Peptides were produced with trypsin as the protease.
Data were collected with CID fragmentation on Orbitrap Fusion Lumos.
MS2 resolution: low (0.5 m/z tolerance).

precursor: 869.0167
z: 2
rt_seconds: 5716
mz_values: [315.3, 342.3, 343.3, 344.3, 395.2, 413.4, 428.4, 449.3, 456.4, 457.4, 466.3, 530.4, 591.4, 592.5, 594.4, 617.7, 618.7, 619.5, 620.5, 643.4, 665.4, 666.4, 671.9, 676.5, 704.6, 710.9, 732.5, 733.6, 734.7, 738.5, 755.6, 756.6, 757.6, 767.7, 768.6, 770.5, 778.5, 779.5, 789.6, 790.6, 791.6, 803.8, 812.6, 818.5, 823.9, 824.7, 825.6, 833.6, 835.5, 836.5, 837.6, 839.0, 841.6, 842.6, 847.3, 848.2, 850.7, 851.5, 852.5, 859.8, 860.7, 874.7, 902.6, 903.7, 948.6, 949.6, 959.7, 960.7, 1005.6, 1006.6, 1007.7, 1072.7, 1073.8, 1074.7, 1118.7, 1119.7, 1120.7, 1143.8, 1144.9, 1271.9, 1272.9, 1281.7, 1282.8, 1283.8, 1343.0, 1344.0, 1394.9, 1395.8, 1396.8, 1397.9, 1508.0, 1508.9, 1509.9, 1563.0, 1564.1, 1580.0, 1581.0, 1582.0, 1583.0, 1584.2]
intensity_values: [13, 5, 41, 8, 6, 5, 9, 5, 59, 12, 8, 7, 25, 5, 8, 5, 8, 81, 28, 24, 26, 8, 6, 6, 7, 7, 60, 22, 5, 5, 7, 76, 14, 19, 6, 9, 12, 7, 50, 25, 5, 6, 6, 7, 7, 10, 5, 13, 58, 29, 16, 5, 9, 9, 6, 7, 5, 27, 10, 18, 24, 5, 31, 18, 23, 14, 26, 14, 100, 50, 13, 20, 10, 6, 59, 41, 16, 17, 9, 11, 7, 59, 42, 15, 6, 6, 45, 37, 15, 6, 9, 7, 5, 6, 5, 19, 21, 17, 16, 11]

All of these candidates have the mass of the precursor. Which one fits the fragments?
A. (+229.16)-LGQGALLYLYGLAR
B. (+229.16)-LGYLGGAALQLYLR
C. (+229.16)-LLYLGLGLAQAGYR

Answer: C
b and y ions with a match: 4 for A, 6 for B and 23 for C.

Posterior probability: 99%
Ion assignments:
315.3	a1
343.3	b1
395.2	y3
428.4	a2
449.3	y4-NH3
456.4	b2
457.4	b2 M+1
466.3	y4
591.4	a3
594.4	y5
619.5	b3
620.5	b3 M+1
665.4	y6
666.4	y6 M+1
704.6	a4
732.5	b4
733.6	b4 M+1
778.5	y7
779.5	y7 M+1
789.6	b5
790.6	b5 M+1
818.5	y8-NH3
835.5	y8
836.5	y8 M+1
874.7	a6
902.6	b6
903.7	b6 M+1
948.6	y9
949.6	y9 M+1
959.7	b7
960.7	b7 M+1
1005.6	y10
1006.6	y10 M+1
1072.7	b8
1073.8	b8 M+1
1118.7	y11
1119.7	y11 M+1
1143.8	b9
1144.9	b9 M+1
1271.9	b10
1272.9	b10 M+1
1281.7	y12
1282.8	y12 M+1
1343.0	b11
1344.0	b11 M+1
1394.9	y13
1395.8	y13 M+1
1563.0	b13
1564.1	b13 M+1